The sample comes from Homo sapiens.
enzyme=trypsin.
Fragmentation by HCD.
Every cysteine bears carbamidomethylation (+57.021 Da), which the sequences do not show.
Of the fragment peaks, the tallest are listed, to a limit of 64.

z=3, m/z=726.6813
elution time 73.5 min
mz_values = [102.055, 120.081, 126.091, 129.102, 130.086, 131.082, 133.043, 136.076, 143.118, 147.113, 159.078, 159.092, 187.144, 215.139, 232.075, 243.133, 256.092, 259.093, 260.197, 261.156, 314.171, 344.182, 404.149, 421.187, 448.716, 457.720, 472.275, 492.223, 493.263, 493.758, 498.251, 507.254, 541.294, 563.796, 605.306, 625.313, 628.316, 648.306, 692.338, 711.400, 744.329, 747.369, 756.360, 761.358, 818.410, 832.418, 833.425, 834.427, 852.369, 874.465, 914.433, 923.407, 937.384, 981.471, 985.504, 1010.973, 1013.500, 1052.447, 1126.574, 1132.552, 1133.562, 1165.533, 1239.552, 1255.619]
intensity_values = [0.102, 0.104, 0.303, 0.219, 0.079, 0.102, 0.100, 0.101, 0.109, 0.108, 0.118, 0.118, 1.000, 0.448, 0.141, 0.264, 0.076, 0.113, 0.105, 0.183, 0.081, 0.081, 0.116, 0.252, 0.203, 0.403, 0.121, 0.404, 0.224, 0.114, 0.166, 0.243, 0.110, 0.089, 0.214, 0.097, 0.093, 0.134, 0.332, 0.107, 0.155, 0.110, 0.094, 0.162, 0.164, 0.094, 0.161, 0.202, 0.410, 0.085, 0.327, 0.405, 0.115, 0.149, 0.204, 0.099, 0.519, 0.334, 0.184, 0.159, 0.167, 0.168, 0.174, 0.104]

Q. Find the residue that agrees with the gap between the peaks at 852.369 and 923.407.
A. Observed difference: 71.038. Matching residue: alanine (A). Residue mass: 71.037.

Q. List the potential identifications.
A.
#1 GTDGGRAEK[Acetyl]VLEACSIACNK - 85%
#2 [Acetyl]-GTDGGRAEKVLEACSIACNK - 15%

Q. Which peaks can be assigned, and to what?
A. imm(E) (102.055), imm(K(ac)-NH3) (126.091), y1-H2O (129.102), y1-NH3 (130.086), y2²⁺ (131.082), imm(C(cam)) (133.043), imm(K(ac)) (143.118), y1 (147.113), b2 (159.078), int. LE-CO (215.139), int. AC (232.075), int. LE (243.133), b3-H2O (256.092), y2 (261.156), int. LEA (314.171), y3 (421.187), b9-H2O²⁺ (448.716), b9²⁺ (457.720), y4 (492.223), b10-H2O²⁺ (498.251), b10²⁺ (507.254), b11²⁺ (563.796), y5 (605.306), b12²⁺ (628.316), y6 (692.338), b8 (744.329), y7 (852.369), b9 (914.433), y8 (923.407), a10 (985.504), b10 (1013.500), y9 (1052.447), b11 (1126.574), y10 (1165.533), b12 (1255.619)

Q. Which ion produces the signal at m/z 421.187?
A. The signal at m/z 421.187 corresponds to y3, namely the last 3 residues (CNK), charge 1+.

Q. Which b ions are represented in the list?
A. b2, b8, b9, b10, b11 and b12.